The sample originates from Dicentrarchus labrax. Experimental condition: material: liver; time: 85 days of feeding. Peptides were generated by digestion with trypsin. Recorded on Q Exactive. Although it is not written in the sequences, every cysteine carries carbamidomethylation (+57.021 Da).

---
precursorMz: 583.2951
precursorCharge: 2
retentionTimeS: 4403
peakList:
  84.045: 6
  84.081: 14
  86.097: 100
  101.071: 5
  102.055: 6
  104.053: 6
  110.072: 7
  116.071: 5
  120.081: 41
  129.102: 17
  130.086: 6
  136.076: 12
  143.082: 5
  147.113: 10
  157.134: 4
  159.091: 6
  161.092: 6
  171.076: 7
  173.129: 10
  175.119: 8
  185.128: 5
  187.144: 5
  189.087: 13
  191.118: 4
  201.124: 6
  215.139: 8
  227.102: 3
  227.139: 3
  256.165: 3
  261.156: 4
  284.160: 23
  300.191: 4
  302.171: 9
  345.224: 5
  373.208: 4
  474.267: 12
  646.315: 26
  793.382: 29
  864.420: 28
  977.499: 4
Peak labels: 175.119 is y1+ +R, 345.224 is y3+ +LG, 474.267 is y4+ +E, 646.315 is y6+ +GD, 793.382 is y7+ +F, 864.420 is y8+ +A, 977.499 is y9+ +I, 189.087 is b2+ +ST, 302.171 is b3+ +I, 373.208 is b4+ +A, 171.076 is b2-H2O+, 284.160 is b3-H2O+, 161.092 is a2+, 157.134 is int IA-CO, 185.128 is int IA, 187.144 is int TI-CO, 215.139 is int TI, 84.045 is Imm-E-H2O, 86.097 is Imm-L/I, 102.055 is Imm-E, 120.081 is Imm-F
Interpretation: STIAFGDELGR [99%]
Modified residues: none
Theoretical neutral mass: 1164.5775 Da
Error: -1.6 ppm
Cleavages seen: 7 of 10
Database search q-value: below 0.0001
Protein match: Methylosome protein WDR77 (LOC127371789, A0A8C4NV59)
Residues: 225-235
Protein's organism: Dicentrarchus labrax
Neutral mass: 1164.576 Da